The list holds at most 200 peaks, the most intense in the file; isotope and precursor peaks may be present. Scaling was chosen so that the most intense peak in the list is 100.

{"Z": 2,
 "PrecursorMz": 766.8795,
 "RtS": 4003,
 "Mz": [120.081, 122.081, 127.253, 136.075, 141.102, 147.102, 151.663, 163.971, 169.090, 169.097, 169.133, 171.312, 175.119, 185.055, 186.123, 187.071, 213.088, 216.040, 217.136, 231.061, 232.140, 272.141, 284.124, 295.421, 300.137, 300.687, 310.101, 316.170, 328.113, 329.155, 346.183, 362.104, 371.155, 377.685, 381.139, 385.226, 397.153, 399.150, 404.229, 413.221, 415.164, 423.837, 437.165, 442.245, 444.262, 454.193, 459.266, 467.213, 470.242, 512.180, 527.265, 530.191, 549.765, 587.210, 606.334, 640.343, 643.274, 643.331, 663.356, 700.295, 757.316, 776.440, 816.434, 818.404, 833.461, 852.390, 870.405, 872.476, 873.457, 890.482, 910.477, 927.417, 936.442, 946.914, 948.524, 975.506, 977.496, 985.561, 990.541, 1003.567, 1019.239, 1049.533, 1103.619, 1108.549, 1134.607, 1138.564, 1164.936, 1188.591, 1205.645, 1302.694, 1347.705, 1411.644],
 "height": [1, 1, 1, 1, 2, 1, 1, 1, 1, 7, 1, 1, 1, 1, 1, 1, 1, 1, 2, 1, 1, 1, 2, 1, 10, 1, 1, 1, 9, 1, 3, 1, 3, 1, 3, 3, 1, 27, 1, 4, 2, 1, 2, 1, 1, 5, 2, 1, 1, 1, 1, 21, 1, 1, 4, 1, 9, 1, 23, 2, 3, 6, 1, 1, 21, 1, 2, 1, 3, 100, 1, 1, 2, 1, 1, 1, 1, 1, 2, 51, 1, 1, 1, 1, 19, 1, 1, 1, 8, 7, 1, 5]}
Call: DDPAMIGGIGFLNGR, probability 99%
Modified residues: none
Formula: C66H105N19O21S
Error: -0.6 ppm
Matched intensity: 87%
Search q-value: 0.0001
From protein: Acetyl-coenzyme A carboxylase carboxyl transferase subunit alpha (accA, Q99TG3)
Precursor neutral mass: 1531.744 Da
Residues the ladder does not order: none
Peak annotations: 175.119: y1 | 232.140: y2 | 346.183: y3 | 459.266: y4 | 606.334: y5 | 663.356: y6 | 776.440: y7 | 833.461: y8 | 890.482: y9 | 1003.567: y10 | 1134.607: y11 | 1205.645: y12 | 1302.694: y13 | 231.061: b2 | 328.113: b3 | 399.150: b4 | 530.191: b5 | 643.274: b6 | 700.295: b7 | 757.316: b8 | 870.405: b9 | 927.417: b10 | 329.155: y3-NH3 | 816.434: y8-NH3 | 873.457: y9-NH3 | 310.101: b3-H2O | 381.139: b4-H2O | 512.180: b5-H2O | 852.390: b9-H2O | 371.155: a4 | 141.102: internal-PA-CO | 169.097: internal-PA | 213.088: internal-DP | 284.124: internal-DPA | 300.137: internal-PAM | 316.170: internal-AMI | 413.221: internal-PAMI | 415.164: internal-DPAM | 470.242: internal-PAMIG | 527.265: internal-PAMIGG | 120.081: F immonium

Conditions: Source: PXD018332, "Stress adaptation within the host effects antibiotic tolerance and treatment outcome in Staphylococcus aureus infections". The sample was obtained from Staphylococcus aureus. The study asks how host-mediated stress (acidic pH, neutrophils, murine abscesses) and antibiotic treatment promote antibiotic-tolerant persisters in Staphylococcus aureus. Proteomics of insoluble protein fractions was used to link protein aggregation with dormancy and regrowth. Conditions of this sample: extract: insoluble protein fraction, trypsin digest. Proteins were subjected to digestion with trypsin. The data come from Q Exactive.